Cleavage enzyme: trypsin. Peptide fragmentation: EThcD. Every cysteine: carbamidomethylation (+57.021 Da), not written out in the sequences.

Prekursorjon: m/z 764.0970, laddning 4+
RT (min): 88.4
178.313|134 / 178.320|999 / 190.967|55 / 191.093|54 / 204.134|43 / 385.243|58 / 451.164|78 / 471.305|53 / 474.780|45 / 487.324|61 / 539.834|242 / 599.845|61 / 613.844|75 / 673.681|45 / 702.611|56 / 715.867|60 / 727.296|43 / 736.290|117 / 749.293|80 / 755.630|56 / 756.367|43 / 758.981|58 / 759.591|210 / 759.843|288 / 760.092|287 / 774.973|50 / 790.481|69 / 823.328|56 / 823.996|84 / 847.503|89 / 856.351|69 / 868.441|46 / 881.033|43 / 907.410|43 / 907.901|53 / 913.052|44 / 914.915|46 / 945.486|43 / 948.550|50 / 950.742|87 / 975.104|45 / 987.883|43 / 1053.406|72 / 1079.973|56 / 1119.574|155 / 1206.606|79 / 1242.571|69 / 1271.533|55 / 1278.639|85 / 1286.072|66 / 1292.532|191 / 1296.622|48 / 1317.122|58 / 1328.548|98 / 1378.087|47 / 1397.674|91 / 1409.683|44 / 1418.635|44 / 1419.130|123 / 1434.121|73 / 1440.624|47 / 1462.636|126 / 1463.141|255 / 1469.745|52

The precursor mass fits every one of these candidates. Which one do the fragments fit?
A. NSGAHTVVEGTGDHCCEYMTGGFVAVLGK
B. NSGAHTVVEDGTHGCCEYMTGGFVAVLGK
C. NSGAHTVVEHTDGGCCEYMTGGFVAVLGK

Option A: NSGAHTVVEGTGDHCCEYMTGGFVAVLGK.

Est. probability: 0.99
Fragment ions:
204.134 → y2+
471.305 → z5+
474.780 → y10++
487.324 → y5+
702.611 → b19+++
736.290 → b20+++
759.591 → precursor-H2O++++
759.843 → precursor-NH3++++
760.092 → precursor-NH3++++ iso1
790.481 → y8+
823.328 → b23+++
847.503 → y9+
856.351 → b24+++
913.052 → b26+++
914.915 → y16++
948.550 → y10+
950.742 → b27+++
975.104 → z28+++
987.883 → b18++
1053.406 → b19++
1079.973 → y20++
1242.571 → c13+
1286.072 → z24++
1292.532 → c24++
1418.635 → z27++
1419.130 → z27++ iso1
1434.121 → c27++
1462.636 → c28++
1463.141 → c28++ iso1